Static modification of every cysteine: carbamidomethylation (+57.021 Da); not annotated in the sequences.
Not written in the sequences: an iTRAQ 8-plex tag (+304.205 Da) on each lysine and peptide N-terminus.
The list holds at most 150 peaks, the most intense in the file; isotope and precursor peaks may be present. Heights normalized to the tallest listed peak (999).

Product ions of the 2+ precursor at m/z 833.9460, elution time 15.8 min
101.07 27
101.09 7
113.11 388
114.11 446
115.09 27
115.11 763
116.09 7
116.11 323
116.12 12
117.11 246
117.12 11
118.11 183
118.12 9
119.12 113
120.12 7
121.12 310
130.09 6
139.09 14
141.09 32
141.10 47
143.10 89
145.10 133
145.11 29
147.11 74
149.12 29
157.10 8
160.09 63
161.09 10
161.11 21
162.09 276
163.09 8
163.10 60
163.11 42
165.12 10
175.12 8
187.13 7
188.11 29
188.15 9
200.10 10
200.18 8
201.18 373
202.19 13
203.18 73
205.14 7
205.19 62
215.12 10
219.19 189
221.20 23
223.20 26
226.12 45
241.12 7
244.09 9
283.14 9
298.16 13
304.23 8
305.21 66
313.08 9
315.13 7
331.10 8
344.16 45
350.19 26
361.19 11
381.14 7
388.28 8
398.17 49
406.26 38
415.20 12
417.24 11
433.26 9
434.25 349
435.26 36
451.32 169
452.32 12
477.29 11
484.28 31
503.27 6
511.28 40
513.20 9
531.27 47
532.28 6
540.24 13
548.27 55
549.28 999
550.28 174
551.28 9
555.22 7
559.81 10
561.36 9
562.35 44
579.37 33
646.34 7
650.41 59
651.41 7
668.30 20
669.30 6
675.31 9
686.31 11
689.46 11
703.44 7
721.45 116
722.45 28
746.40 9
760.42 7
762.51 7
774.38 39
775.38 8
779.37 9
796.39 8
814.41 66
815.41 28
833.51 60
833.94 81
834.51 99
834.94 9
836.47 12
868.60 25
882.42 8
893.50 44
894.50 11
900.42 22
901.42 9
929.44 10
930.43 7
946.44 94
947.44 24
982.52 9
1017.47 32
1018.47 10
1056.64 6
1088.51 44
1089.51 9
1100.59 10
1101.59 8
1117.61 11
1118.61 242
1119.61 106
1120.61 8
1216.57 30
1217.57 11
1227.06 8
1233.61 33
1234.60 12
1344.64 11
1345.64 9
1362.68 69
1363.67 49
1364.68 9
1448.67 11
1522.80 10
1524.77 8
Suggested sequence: EDPQGDAAQK
P(correct): 99%
Chemical formula: C56[13C]14H115N19[15N]2O25
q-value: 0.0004
Source protein: Alpha-1-antitrypsin (SERPINA1, P01009)
Protein positions: 25-34
Annotation: 101.07 [immonium Q], 113.11 [reporter ion], 114.11 [reporter ion], 115.11 [reporter ion], 116.11 [reporter ion], 116.12 [reporter ion], 117.11 [reporter ion], 117.12 [reporter ion], 118.11 [reporter ion], 118.12 [reporter ion], 119.12 [reporter ion], 120.12 [reporter ion], 121.12 [reporter ion], 200.10 [internal AQ], 226.12 [internal PQ], 244.09 [internal GDA], 283.14 [internal PQG], 305.21 [cleaved tag], 315.13 [internal GDAA], 398.17 [internal DPQG], 406.26 [a1], 434.25 [b1], 435.26 [b1 M+1], 451.32 [y1], 452.32 [y1 M+1], 511.28 [y7++], 531.27 [b2-H2O], 532.28 [b2-H2O M+1], 540.24 [internal PQGDAA], 549.28 [b2], 550.28 [b2 M+1], 551.28 [b2 M+2], 559.81 [y8++], 561.36 [y2-H2O], 562.35 [y2-NH3], 579.37 [y2], 646.34 [b3], 650.41 [y3], 651.41 [y3 M+1], 721.45 [y4], 722.45 [y4 M+1], 774.38 [b4], 775.38 [b4 M+1], 833.94 [prec++], 836.47 [y5], 893.50 [y6], 946.44 [b6], 947.44 [b6 M+1], 1017.47 [b7], 1018.47 [b7 M+1], 1088.51 [b8], 1089.51 [b8 M+1], 1100.59 [y8-H2O], 1101.59 [y8-H2O M+1], 1118.61 [y8], 1119.61 [y8 M+1], 1120.61 [y8 M+2], 1216.57 [b9], 1233.61 [y9]

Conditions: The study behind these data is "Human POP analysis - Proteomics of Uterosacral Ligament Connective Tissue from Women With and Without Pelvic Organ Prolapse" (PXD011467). Biological source: Homo sapiens. Sample conditions: material: uterosacral ligament connective tissue. The protease used was trypsin. Instrument used: Q Exactive.